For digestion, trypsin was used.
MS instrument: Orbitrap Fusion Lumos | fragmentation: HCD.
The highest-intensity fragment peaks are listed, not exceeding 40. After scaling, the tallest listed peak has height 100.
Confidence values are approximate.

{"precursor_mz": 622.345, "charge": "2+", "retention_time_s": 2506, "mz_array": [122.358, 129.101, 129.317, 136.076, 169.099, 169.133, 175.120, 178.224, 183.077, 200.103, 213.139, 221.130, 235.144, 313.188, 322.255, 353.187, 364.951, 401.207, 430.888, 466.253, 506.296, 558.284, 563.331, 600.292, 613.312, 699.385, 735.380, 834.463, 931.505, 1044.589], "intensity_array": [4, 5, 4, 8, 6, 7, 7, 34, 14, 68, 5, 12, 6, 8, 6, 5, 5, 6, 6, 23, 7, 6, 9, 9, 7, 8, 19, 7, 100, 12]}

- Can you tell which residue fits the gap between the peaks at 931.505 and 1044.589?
  The gap comes to 113.084. The residue that fits is leucine or isoleucine (L/I), residue mass 113.084.

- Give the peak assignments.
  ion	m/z
y1 +R	175.120
y5	563.331
y7 +GD	735.380
y8 +V	834.463
y9 +P	931.505
y9^2	466.253
y10 +I	1044.589
b2 +AQ	200.103
b3 +I	313.188
b2-NH3	183.077

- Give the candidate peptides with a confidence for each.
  {"AQIPVGDAFLGR": 0.99}

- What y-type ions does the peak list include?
  y1, y5, y7, y8, y9 and y10.

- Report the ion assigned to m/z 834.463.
  m/z 834.463 corresponds to y8, i.e. the last 8 residues (VGDAFLGR), charge 1+.

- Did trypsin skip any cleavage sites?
  No missed sites.

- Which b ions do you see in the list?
  b2 and b3.